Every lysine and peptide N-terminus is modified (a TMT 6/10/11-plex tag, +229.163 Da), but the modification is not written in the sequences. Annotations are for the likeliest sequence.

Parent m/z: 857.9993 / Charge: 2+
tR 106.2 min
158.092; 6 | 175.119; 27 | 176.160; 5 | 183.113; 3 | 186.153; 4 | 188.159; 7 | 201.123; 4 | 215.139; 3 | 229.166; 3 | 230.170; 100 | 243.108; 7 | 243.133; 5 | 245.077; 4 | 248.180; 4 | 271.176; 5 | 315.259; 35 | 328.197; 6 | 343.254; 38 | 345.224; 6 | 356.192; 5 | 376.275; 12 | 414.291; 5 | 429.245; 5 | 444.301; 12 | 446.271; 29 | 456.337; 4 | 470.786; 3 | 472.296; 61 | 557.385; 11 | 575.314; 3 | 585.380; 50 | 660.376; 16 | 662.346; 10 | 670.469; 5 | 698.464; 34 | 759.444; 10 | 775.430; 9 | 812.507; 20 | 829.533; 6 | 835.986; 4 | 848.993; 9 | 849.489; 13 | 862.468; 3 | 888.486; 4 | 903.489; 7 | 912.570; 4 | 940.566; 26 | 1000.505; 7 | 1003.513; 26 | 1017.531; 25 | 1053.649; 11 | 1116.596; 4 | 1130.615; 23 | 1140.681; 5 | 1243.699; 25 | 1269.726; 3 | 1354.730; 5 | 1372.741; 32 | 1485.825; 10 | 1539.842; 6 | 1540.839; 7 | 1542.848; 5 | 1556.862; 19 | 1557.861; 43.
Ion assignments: 175.119 [y1 +R] | 345.224 [y3 +GL] | 446.271 [y4 +T] | 575.314 [y5 +E] | 662.346 [y6 +S] | 775.430 [y7 +L] | 903.489 [y8 +Q] | 1017.531 [y9 +N] | 1130.615 [y10 +I] | 1243.699 [y11 +L] | 1372.741 [y12 +E] | 343.254 [b1 +I] | 472.296 [b2 +E] | 585.380 [b3 +L] | 698.464 [b4 +I] | 812.507 [b5 +N] | 940.566 [b6 +Q] | 1053.649 [b7 +L] | 1140.681 [b8 +S] | 1269.726 [b9 +E] | 158.092 [y1-NH3] | 271.176 [y2-NH3] | 328.197 [y3-NH3] | 429.245 [y4-NH3] | 1000.505 [y9-NH3] | 1354.730 [y12-H2O] | 315.259 [a1] | 444.301 [a2] | 557.385 [a3] | 670.469 [a4] | 912.570 [a6] | 848.993 [prec-H2O²⁺] | 849.489 [prec-NH3²⁺] | 183.113 [int LS-H2O] | 201.123 [int LS] | 215.139 [int EL-CO] | 243.108 [int NQ] | 243.133 [int EL] | 356.192 [int INQ] | 230.170 [intact tag]
Proposed peptides:
1. IELINQLSETGLR | 0.99
Elemental formula: C72[13C]4H132N19[15N]O24; Theoretical neutral mass: 1713.9828 Da; Neutral mass: 1713.984 Da; Order not fixed by the main ion series: G11-L12

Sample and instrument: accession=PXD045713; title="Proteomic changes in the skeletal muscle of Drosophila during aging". The sample material stems from Drosophila melanogaster. The sample: run type: fraction series; strain: w1118; material: thorax (skeletal muscle), male; mixed conditions: age 1 week and 8 weeks; fraction: 6. The protease here was trypsin. How were the spectra acquired? On Orbitrap Fusion, using HCD.